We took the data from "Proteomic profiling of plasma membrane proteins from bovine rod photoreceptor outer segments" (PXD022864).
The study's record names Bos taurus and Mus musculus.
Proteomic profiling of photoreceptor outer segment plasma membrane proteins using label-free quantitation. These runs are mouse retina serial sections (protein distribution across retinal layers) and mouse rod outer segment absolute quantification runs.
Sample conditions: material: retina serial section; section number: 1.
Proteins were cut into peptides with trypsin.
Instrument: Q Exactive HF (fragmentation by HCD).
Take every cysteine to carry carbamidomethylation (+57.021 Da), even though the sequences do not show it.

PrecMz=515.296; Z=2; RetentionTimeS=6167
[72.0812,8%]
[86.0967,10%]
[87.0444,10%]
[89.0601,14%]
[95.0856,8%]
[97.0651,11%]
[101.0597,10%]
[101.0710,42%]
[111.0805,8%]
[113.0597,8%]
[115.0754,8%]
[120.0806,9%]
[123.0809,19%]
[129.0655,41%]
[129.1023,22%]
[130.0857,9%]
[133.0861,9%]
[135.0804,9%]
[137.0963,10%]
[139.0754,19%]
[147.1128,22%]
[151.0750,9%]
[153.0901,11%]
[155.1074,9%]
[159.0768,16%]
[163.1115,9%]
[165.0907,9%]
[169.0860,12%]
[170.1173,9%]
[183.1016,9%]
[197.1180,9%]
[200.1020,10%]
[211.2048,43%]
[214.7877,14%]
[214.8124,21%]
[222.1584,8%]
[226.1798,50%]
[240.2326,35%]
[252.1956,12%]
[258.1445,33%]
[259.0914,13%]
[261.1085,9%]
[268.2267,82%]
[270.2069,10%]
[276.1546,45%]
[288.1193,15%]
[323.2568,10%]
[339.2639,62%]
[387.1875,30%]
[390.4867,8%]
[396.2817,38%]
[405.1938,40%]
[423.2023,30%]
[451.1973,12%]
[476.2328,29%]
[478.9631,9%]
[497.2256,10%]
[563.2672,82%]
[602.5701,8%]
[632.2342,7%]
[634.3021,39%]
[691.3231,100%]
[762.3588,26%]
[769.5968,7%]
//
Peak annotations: 101.07 int. AG-CO, 129.07 int. AG, 129.10 y1-H2O, 130.09 y1-NH3, 147.11 y1, 159.08 int. AS, 200.10 int. AGA, 240.23 a1, 258.14 y2-H2O, 259.09 int. EE, 268.23 b1, 276.15 y2, 288.12 int. SAE, 339.26 b2, 387.19 y3-H2O, 396.28 b3, 405.19 y3, 476.23 y4, 563.27 y5, 634.30 y6, 691.32 y7, 762.36 y8
Matches:
1) [Myristoyl]-GAGASAEEK - good, 90%
Molecular formula: C46H80N10O16
Bonds covered: 8 of 8
Measured neutral mass: 1028.577 Da